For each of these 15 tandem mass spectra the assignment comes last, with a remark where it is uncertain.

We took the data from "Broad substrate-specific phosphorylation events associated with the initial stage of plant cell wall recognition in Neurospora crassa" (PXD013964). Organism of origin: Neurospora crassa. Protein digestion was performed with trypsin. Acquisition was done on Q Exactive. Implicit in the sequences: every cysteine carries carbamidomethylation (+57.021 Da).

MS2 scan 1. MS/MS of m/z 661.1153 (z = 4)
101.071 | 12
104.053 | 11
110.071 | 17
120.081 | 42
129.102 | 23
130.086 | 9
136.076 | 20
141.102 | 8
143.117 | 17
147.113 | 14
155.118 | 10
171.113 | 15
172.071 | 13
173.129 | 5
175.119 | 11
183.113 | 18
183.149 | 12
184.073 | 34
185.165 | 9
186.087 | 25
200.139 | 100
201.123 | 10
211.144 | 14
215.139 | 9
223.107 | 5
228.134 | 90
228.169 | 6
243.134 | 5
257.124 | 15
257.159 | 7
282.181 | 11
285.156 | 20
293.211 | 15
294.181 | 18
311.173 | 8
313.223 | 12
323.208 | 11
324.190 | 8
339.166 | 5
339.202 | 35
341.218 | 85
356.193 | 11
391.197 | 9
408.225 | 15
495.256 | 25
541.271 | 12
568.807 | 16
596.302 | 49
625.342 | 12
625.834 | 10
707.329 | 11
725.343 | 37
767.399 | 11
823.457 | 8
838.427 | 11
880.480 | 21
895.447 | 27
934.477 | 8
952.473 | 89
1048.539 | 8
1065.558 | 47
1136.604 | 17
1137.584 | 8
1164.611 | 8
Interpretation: NLLPLQSGIGNIANAVIGGLETSNFK isolated at M+1
ID confidence: 90%
Lower-ranked matches: none found
Mods: none
Formula: C117H194N32O37
From protein: Acetyl-CoA hydrolase (acu-8, P15937)
Assignments:
147.113	y1
294.181	y2
408.225	y3
495.256	y4
596.302	y5
725.343	y6
838.427	y7
895.447	y8
952.473	y9
1065.558	y10
1164.611	y11
228.134	b2
341.218	b3
823.457	b8
129.102	y1-H2O
130.086	y1-NH3
391.197	y3-NH3
707.329	y6-H2O
1048.539	y10-NH3
323.208	b3-H2O
324.190	b3-NH3
200.139	a2
313.223	a3
143.117	int GI-CO
171.113	int GI
172.071	int GN
183.149	int LP-CO
186.087	int AN
211.144	int LP
215.139	int LE-CO
243.134	int LE
257.124	int ANA
285.156	int IGN
339.202	int PLQ
356.193	int GNIA
101.071	imm Q
120.081	imm F

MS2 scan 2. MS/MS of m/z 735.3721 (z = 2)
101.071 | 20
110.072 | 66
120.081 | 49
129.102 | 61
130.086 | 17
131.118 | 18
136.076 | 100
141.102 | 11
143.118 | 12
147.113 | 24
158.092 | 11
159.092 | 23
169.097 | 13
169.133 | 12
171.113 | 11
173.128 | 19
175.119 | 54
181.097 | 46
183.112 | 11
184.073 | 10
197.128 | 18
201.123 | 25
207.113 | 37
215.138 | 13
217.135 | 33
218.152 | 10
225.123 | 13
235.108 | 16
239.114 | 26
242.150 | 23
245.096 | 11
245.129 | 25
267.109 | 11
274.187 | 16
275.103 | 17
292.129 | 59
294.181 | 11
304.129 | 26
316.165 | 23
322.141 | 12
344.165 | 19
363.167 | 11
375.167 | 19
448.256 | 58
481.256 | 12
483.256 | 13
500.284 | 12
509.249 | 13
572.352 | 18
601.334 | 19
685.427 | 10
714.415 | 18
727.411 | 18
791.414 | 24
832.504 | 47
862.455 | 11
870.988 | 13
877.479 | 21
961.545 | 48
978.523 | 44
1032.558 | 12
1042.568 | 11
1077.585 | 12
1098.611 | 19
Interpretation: YQAPFAPM[Oxidation]VPGFK isolated at M+1
ID confidence: 99%
Lower-ranked matches: none found
Mods: oxidation on M8
Formula: C71H101N15O17S
From protein: Acetylornithine aminotransferase, mitochondrial (arg-8, Q9P3I3)
Assignments:
147.113	y1
294.181	y2
448.256	y4
791.414	y7
862.455	y8
292.129	b2
363.167	b3
129.102	y1-H2O
130.086	y1-NH3
727.411	y7-CH4SO
1042.568	y10-CH4SO
275.103	b2-NH3
316.165	int APF
344.165	int PM[Oxidation]V
101.071	imm Q
120.081	imm F
136.076	imm Y

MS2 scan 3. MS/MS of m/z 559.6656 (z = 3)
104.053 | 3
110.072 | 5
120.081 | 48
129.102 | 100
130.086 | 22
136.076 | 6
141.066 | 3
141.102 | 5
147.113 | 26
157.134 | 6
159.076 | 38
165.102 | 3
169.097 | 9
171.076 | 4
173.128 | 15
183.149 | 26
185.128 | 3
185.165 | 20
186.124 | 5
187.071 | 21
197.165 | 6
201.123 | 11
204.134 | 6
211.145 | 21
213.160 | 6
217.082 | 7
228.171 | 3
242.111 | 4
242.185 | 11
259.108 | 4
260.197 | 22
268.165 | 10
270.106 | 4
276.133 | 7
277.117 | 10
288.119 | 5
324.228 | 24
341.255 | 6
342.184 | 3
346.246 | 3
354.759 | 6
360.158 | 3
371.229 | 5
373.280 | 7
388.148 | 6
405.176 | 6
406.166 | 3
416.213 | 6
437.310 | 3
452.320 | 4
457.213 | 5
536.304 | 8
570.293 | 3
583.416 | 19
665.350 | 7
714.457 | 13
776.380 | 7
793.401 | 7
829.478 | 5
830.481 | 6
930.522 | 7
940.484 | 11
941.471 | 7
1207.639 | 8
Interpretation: KVLKPAVFQEFELK isolated at M+1
ID confidence: 99%
Lower-ranked matches: none found
Mods: none
Formula: C81H130N18O20
From protein: NADH-cytochrome b5 reductase 1 (cbr1, Q7RXL1)
Assignments:
147.113	y1
260.197	y2
536.304	y4
665.350	y5
793.401	y6
940.484	y7
1207.639	y10
228.171	b2
341.255	b3
129.102	y1-H2O
130.086	y1-NH3
242.185	y2-H2O
371.229	y3-H2O
776.380	y6-NH3
211.145	b2-NH3
324.228	b3-NH3
452.320	b4-NH3
268.165	int PAV
405.176	int FQE
120.081	imm F

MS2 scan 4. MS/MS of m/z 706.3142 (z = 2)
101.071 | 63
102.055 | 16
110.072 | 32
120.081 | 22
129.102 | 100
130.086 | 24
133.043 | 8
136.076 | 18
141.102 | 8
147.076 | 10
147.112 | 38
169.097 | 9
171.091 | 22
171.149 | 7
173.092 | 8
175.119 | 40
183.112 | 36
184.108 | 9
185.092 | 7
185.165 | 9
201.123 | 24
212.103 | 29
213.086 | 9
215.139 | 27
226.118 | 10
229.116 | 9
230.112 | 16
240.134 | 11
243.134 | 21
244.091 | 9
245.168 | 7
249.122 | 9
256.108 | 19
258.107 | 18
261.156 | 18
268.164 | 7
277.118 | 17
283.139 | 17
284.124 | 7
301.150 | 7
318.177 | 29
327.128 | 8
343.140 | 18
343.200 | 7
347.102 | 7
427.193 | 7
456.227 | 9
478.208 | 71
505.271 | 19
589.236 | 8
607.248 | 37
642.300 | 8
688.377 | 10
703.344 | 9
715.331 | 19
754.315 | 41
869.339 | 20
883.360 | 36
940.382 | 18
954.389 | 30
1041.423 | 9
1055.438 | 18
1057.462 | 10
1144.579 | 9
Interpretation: not identified

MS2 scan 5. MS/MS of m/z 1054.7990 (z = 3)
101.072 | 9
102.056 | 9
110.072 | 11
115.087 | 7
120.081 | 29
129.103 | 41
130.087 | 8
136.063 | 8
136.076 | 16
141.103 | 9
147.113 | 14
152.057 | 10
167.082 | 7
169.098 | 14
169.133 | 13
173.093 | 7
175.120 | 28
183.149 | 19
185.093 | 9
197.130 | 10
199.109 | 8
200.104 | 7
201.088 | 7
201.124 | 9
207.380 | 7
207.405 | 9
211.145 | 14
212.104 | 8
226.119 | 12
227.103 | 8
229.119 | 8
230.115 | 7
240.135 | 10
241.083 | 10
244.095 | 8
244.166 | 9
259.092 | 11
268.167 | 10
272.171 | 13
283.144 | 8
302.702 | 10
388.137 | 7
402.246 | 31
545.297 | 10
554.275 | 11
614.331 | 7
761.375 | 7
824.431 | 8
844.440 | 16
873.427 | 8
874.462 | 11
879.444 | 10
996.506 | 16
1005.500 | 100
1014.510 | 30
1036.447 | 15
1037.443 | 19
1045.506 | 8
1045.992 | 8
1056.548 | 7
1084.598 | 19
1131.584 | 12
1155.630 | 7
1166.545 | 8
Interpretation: GKSM[Oxidation]DGS[Phospho]APVAEEEEEYTAPILAEDEVAK isolated at M+1
ID confidence: 30%
Lower-ranked matches: GKS[Phospho]M[Oxidation]DGSAPVAEEEEEYTAPILAEDEVAK isolated at M+1 (15%); GKSM[Oxidation]DGSAPVAEEEEEY[Phospho]TAPILAEDEVAK isolated at M+1 (10%)
The site of the modification is ambiguous.
Assignments for the leading candidate:
147.113	y1
761.375	y7
874.462	y8
1084.598	y10
1155.630	y11
1166.545	y21++
129.103	y1-H2O
130.087	y1-NH3
201.124	y2-NH3
169.098	b2-NH3
102.056	imm E
136.076	imm Y

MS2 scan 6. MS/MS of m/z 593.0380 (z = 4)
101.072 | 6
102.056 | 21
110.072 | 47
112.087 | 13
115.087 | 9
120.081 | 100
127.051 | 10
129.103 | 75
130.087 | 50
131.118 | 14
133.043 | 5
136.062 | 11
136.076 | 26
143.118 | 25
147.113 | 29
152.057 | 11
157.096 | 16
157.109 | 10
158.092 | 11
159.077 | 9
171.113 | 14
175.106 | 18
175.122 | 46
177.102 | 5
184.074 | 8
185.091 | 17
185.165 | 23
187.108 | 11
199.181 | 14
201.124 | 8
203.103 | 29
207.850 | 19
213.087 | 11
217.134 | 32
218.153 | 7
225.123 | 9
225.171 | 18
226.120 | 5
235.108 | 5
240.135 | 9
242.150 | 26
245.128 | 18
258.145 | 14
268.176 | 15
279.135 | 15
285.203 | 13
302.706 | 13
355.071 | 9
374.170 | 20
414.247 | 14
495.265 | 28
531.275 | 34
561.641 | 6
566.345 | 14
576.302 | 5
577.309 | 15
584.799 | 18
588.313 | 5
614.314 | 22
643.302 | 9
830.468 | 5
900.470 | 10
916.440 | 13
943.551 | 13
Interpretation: TTGNPFETTLIGHSAKT[Phospho]PSAEK isolated at M+2
ID confidence: 70%
Lower-ranked matches: TTGNPFETTLIGHS[Phospho]AKTPSAEK isolated at M+2 (5%)
The site of the modification is ambiguous.
Assignments for the leading candidate:
147.113	y1
531.275	y5
203.103	b2
374.170	b4
129.103	y1-H2O
130.087	y1-NH3
258.145	y2-H2O
614.314	y6-H3PO4
900.470	y9-H3PO4
185.091	b2-H2O
175.106	a2
102.056	imm E
110.072	imm H
120.081	imm F

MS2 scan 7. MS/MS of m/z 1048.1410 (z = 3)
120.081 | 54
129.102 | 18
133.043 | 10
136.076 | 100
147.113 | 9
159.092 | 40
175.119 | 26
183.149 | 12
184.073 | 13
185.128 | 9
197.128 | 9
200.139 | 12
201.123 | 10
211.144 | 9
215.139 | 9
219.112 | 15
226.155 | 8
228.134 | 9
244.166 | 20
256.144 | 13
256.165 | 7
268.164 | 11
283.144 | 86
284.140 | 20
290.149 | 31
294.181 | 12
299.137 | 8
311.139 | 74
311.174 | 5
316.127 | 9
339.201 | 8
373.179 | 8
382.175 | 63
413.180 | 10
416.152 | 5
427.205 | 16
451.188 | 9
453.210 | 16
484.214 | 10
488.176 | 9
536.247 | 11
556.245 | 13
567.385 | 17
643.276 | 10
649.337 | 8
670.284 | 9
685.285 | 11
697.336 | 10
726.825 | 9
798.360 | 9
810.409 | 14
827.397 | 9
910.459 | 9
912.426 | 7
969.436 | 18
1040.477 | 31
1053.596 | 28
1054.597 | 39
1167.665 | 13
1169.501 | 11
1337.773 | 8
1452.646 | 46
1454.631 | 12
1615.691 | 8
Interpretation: YFAALTVGDEWICYPWEAGNIEEHDR isolated at M+1
ID confidence: 99%
Lower-ranked matches: none found
Mods: only the fixed ones
Formula: C143H197N35O44S
From protein: Xanthine phosphoribosyltransferase 1 (NCU05542, Q7S721)
Assignments:
175.119	y1
290.149	y2
427.205	y3
556.245	y4
685.285	y5
798.360	y6
912.426	y7
969.436	y8
1040.477	y9
1169.501	y10
1452.646	y12
726.825	y12++
1615.691	y13
311.139	b2
382.175	b3
453.210	b4
649.337	b6-H2O
283.144	a2
185.128	int AL
197.128	int LT-H2O
200.139	int NI-CO
201.123	int TV
215.139	int LT
219.112	int FA
228.134	int NI
256.144	int PW-CO
256.165	int AAL
284.140	int PW
316.127	int EW
413.180	int PWE
484.214	int PWEA
488.176	int GDEW
120.081	imm F
133.043	imm C(cam)
136.076	imm Y
159.092	imm W

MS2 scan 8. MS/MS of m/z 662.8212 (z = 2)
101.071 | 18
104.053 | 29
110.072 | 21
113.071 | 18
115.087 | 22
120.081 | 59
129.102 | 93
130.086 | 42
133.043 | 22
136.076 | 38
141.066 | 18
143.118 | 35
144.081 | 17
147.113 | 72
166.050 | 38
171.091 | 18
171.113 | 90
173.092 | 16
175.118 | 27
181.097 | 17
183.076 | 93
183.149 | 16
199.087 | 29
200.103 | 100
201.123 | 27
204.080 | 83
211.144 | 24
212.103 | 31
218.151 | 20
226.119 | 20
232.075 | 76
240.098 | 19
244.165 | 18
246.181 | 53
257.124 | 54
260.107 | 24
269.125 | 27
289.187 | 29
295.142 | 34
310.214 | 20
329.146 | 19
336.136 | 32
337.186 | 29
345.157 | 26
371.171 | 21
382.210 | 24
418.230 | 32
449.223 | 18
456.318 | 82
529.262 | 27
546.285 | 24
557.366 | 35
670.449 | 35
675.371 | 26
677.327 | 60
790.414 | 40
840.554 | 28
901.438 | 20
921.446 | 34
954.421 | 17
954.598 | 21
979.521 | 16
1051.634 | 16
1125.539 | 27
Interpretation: AQGFMLMQEAAK
ID confidence: 99%
Lower-ranked matches: none found
Mods: none
Formula: C57H93N15O17S2
From protein: 6-phosphogluconate dehydrogenase, decarboxylating (ppm-2, Q7SFZ4)
Termini: one end was not made by the enzyme
Assignments:
147.113	y1
218.151	y2
289.187	y3
418.230	y4
546.285	y5
677.327	y6
790.414	y7
921.446	y8
1125.539	y10
200.103	b2
257.124	b3
129.102	y1-H2O
130.086	y1-NH3
201.123	y2-NH3
529.262	y5-NH3
183.076	b2-NH3
240.098	b3-NH3
329.146	int QEA
336.136	int GFM
449.223	int GFML
101.071	imm Q
104.053	imm M
120.081	imm F

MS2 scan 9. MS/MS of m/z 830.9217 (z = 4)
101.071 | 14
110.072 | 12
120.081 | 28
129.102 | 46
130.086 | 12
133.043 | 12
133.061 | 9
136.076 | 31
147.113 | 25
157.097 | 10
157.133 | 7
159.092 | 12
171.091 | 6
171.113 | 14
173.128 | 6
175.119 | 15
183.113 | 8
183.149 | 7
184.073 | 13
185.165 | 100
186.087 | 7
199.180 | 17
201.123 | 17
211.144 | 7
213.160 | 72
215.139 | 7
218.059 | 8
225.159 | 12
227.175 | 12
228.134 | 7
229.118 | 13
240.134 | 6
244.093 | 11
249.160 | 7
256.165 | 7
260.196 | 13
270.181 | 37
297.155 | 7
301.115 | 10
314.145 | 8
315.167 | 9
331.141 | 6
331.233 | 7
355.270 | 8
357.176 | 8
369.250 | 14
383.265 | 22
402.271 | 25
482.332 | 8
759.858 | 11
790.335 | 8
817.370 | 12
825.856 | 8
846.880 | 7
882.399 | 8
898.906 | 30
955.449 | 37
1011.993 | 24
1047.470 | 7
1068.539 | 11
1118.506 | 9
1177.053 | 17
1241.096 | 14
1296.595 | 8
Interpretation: VIIGVLDQGAGCLIIYDETHRDEAYDAALK isolated at M+2
ID confidence: 90%
Lower-ranked matches: VIIGVLDQ[Deamidated]GAGCLIIYDETHRDEAYDAALK isolated at M+1 (5%)
The extra dalton could be deamidation or an isotope peak.
Mods: only the fixed ones
Formula: C146H232N38O48S
From protein: 26S proteasome non-ATPase regulatory subunit 11 (rpn-6, Q1K564)
Assignments for the leading candidate:
147.113	y1
260.196	y2
331.233	y3
402.271	y4
759.858	y13++
817.370	y14++
898.906	y15++
955.449	y16++
1011.993	y17++
1068.539	y18++
1177.053	y20++
1241.096	y22++
213.160	b2
383.265	b4
482.332	b5
129.102	y1-H2O
130.086	y1-NH3
1296.595	y23-NH3++
185.165	a2
355.270	a4
157.097	int GV
171.113	int IG
186.087	int QG
199.180	int II-CO
201.123	int LD-CO
218.059	int GC
227.175	int II
229.118	int LD
244.093	int DQ
256.165	int AAL
270.181	int IGV
301.115	int DQG
314.145	int QGAG
331.141	int GCL
357.176	int LDQ
101.071	imm Q
110.072	imm H
133.043	imm C(cam)
136.076	imm Y

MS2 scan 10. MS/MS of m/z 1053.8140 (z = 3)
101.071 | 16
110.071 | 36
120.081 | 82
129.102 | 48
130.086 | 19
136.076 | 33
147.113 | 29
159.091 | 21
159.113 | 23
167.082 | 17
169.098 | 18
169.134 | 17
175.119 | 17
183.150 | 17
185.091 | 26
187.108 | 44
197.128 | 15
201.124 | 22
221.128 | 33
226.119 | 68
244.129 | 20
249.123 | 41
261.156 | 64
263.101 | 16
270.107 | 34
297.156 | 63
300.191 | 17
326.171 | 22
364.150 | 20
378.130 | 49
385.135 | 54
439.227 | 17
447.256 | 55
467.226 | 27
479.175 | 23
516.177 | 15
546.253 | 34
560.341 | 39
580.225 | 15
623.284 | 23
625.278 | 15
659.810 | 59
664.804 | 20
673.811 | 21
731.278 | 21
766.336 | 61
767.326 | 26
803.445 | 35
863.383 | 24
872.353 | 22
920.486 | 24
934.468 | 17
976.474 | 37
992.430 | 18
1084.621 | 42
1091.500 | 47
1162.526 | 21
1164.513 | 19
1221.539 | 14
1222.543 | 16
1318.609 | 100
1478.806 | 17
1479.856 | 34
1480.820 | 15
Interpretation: VETHPSDPLDATTFDDVPGDDMGWLSVNK isolated at M+1
ID confidence: 99%
Lower-ranked matches: none found
Mods: none
Formula: C137H204N34O50S
From protein: Inosine-uridine preferring nucleoside hydrolase (NCU03084, V5IQM2)
Assignments:
147.113	y1
261.156	y2
447.256	y4
560.341	y5
803.445	y7
1318.609	y12
659.810	y12++
467.226	b4
766.336	b7
863.383	b8
976.474	b9
1091.500	b10
546.253	b10++
1162.526	b11
129.102	y1-H2O
130.086	y1-NH3
244.129	y2-NH3
623.284	b12-H2O++
673.811	b13-H2O++
201.124	a2
439.227	a4
159.113	int SV-CO
167.082	int PS-H2O
169.098	int SV-H2O
169.134	int VP-CO
185.091	int PS
187.108	int SV
197.128	int VP
221.128	int TF-CO
249.123	int TF
263.101	int FD
270.107	int PGD
300.191	int LSV
326.171	int DPL
364.150	int TFD
378.130	int FDD
385.135	int PGDD
479.175	int TFDD
516.177	int PGDDM
625.278	int PSDPLD
110.071	imm H
120.081	imm F
159.091	imm W

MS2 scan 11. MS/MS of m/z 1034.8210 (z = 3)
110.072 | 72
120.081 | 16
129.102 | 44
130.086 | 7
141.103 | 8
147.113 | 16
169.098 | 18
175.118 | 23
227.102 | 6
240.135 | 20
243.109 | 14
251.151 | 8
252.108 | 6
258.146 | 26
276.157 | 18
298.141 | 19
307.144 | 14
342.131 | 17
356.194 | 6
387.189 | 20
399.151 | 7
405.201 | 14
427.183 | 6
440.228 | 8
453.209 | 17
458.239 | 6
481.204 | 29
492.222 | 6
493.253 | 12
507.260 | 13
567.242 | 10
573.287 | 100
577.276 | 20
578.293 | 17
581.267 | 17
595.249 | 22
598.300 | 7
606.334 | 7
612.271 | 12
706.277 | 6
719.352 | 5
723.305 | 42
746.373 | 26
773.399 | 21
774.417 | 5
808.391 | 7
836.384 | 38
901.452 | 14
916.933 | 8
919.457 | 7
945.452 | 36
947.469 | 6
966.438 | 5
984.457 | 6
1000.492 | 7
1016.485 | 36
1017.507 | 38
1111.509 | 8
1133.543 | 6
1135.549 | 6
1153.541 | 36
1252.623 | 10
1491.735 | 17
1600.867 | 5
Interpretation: DDLHNQIFQTGPEDPAAVHAGDSLPAEEK isolated at M+1
ID confidence: 99%
Lower-ranked matches: none found
Mods: none
Formula: C133H201N37O49
From protein: Zinc finger protein zpr1 (NCU08507, Q7SC94)
Assignments:
147.113	y1
276.157	y2
405.201	y3
573.287	y5
773.399	y7
945.452	y9
1016.485	y10
1153.541	y11
577.276	y11++
1252.623	y12
1491.735	y15
746.373	y15++
916.933	y18++
1133.543	y22++
481.204	b4
595.249	b5
723.305	b6
836.384	b7
1111.509	b9
129.102	y1-H2O
130.086	y1-NH3
258.146	y2-H2O
387.189	y3-H2O
1135.549	y11-H2O
706.277	b6-NH3
966.438	b8-NH3
453.209	a4
808.391	a7
141.103	int PA-CO
169.098	int PA
227.102	int PE
240.135	int PAA
243.109	int NQ
251.151	int LH
252.108	int HN
298.141	int PAE
342.131	int PED
356.194	int NQI
399.151	int GPED
427.183	int PAEE
493.253	int LHNQ
110.072	imm H
120.081	imm F

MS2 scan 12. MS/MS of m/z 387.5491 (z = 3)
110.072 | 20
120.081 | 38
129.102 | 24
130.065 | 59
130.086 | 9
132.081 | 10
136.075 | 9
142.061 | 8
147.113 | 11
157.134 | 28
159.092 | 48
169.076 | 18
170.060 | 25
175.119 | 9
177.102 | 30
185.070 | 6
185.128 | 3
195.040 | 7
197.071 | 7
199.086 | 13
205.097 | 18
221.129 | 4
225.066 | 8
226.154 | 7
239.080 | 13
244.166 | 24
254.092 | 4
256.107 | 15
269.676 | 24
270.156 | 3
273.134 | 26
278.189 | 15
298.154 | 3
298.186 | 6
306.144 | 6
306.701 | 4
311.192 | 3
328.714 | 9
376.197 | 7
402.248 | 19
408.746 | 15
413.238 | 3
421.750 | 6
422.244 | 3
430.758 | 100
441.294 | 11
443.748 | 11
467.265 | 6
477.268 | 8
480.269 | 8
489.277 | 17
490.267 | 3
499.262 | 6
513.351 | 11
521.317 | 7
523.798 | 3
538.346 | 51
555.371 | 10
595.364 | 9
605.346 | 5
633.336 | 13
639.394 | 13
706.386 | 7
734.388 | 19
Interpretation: NWGFTPLR[Methyl]R
ID confidence: 85%
Lower-ranked matches: none found
Mods: methylation on R8
Formula: C54H81N17O12
From protein: 60S ribosomal protein L10 (NCU08964, Q7S7F0)
Assignments:
175.119	y1
555.371	y4
278.189	y4++
328.714	y5++
402.248	y6++
430.758	y7++
523.798	y8++
441.294	y3-NH3
538.346	y4-NH3
269.676	y4-NH3++
639.394	y5-NH3
421.750	y7-H2O++
422.244	y7-NH3++
273.134	a2
177.102	int GF-CO
205.097	int GF
306.144	int GFT
120.081	imm F
159.092	imm W

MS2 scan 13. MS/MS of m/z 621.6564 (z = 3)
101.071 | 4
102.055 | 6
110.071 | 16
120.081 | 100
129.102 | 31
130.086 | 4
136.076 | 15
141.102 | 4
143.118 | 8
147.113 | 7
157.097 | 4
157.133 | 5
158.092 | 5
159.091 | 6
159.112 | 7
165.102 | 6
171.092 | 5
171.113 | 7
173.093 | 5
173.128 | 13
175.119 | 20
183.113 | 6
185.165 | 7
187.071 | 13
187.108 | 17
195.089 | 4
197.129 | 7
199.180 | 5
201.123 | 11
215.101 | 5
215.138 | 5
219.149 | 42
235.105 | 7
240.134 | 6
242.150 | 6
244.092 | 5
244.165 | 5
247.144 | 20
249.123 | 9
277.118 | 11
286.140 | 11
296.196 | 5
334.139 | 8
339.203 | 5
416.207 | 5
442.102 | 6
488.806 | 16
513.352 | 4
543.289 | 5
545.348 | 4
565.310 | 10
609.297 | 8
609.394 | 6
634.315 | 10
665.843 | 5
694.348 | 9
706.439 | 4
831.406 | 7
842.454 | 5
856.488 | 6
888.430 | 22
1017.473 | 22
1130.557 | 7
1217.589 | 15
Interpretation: VFEGVISIEGHEYNLR isolated at M+1
ID confidence: 99%
Lower-ranked matches: none found
Mods: none
Formula: C84H128N22O26
From protein: 2-isopropylmalate synthase (leu-4, Q7SFM2)
Assignments:
175.119	y1
565.310	y4
694.348	y5
831.406	y6
416.207	y6++
888.430	y7
1017.473	y8
1130.557	y9
1217.589	y10
609.297	y10++
665.843	y11++
247.144	b2
158.092	y1-NH3
219.149	a2
129.102	int GV-CO
157.097	int GV
173.128	int IS-CO
183.113	int IS-H2O
187.071	int EG
195.089	int GH
201.123	int IS
249.123	int FE-CO
277.118	int FE
286.140	int EGV
334.139	int FEG
102.055	imm E
110.071	imm H
120.081	imm F
136.076	imm Y

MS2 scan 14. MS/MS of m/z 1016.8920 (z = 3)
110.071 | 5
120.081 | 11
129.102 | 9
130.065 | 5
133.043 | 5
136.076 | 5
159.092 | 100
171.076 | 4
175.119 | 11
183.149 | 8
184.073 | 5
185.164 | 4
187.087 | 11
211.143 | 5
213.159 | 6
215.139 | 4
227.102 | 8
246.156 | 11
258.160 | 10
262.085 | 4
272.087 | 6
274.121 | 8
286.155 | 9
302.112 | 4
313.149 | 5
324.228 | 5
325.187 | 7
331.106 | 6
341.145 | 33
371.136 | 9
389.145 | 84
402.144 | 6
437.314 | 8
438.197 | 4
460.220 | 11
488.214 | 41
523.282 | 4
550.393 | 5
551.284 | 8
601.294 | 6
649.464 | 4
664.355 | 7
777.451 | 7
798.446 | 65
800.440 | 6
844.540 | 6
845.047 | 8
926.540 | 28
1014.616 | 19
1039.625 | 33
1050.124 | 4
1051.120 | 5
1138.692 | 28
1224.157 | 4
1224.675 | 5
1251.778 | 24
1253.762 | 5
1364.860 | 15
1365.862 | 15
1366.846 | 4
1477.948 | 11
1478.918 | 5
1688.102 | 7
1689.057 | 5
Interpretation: SDWVICTSAPENPILLLVLKPQVVEAR isolated at M+1
ID confidence: 99%
Lower-ranked matches: none found
Mods: only the fixed ones
Formula: C138H227N35O40S
From protein: serine C-palmitoyltransferase (NCU06870, Q7S0A8)
Assignments:
175.119	y1
246.156	y2
798.446	y7
926.540	y8
1039.625	y9
1138.692	y10
1251.778	y11
1364.860	y12
1477.948	y13
844.540	y15++
1014.616	y18++
1050.124	y19++
389.145	b3
488.214	b4
601.294	b5
371.136	b3-H2O
460.220	a4
183.149	int PI-CO
185.164	int VI-CO
211.143	int PI
213.159	int VI
227.102	int PE
258.160	int WV-CO
262.085	int CT
274.121	int IC
286.155	int WV
302.112	int DW
324.228	int PIL
325.187	int NPI
341.145	int PEN
437.314	int PILL
438.197	int PENP
550.393	int PILLL
551.284	int PENPI
649.464	int PILLLV
133.043	imm C(cam)
159.092	imm W
845.047	y15++ isotope
1365.862	y12 isotope

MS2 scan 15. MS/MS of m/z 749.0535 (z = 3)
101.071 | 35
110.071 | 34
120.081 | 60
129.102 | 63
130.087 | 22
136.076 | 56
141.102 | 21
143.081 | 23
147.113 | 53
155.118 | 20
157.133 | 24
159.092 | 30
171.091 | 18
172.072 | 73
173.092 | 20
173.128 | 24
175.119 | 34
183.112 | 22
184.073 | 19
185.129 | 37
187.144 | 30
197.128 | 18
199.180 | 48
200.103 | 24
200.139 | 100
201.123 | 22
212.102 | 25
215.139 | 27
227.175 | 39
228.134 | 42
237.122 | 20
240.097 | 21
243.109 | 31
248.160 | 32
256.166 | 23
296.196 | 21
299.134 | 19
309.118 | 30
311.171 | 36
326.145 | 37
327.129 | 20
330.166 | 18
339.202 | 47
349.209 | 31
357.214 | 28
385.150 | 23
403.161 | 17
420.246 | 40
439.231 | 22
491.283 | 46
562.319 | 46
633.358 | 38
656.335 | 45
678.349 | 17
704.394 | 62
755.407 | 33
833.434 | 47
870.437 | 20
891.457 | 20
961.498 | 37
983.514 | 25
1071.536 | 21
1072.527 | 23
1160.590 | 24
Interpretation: GNATIDVASALAAQQEAAAAATTK isolated at M+1
ID confidence: 99%
Lower-ranked matches: none found
Mods: none
Formula: C93H158N28O36
From protein: Small-subunit processome Utp12 domain-containing protein (NCU08421, Q7SBY7)
Assignments:
147.113	y1
248.160	y2
349.209	y3
420.246	y4
491.283	y5
562.319	y6
633.358	y7
704.394	y8
833.434	y9
961.498	y10
1160.590	y12
172.072	b2
243.109	b3
129.102	y1-H2O
130.087	y1-NH3
1071.536	y11-H2O
1072.527	y11-NH3
326.145	b4-H2O
327.129	b4-NH3
439.231	b5-H2O
256.166	int ALA
330.166	int TID
101.071	imm Q